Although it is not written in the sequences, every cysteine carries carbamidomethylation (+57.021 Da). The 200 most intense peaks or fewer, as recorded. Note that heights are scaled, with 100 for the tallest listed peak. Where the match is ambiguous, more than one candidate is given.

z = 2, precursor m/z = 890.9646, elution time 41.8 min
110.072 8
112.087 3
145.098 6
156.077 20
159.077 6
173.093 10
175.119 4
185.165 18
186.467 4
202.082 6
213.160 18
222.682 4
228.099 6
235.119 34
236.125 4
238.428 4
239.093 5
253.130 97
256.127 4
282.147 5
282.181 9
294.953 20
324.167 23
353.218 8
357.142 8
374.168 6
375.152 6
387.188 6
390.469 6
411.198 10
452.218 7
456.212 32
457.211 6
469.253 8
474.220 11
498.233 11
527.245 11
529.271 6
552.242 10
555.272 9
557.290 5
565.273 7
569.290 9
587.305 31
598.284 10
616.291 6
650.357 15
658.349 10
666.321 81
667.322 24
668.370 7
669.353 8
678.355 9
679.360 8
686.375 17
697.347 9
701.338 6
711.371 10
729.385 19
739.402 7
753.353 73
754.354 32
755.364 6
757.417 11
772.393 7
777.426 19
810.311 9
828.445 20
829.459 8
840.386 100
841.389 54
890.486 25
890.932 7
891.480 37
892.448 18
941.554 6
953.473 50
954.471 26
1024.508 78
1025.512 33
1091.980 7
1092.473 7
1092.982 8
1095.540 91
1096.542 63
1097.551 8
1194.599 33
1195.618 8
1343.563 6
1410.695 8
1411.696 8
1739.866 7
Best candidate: VLSASEVAALSSPASSAPH (0.99)
Molecular formula: C76H125N21O28; Theoretical neutral mass: 1779.9003 Da; Precursor error: +8.1 ppm; Bond coverage: 14 of 18; Order taken from the database: V1-L2, S3-A4, S5-E6, P13-A14
Fragment matches: 156.077 y1, 253.130 y2, 324.167 y3, 411.198 y4, 498.233 y5, 666.321 y7, 753.353 y8, 840.386 y9, 953.473 y10, 1024.508 y11, 1095.540 y12, 1194.599 y13, 1410.695 y15, 213.160 b2, 587.305 b6, 686.375 b7, 757.417 b8, 828.445 b9, 235.119 y2-H2O, 282.181 b3-H2O, 353.218 b4-H2O, 569.290 b6-H2O, 668.370 b7-H2O, 739.402 b8-H2O, 185.165 a2, 159.077 internal-SA, 256.127 internal-SPA, 375.152 internal-SASE, 387.188 internal-ASEV, 110.072 immonium H, 236.125 y2-H2O isotope, 667.322 y7 isotope, 754.354 y8 isotope, 755.364 y8 2nd isotope, 841.389 y9 isotope, 954.471 y10 isotope, 1025.512 y11 isotope, 1096.542 y12 isotope, 1097.551 y12 2nd isotope, 1411.696 y15 isotope

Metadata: organism=Homo sapiens. Fragmented using HCD.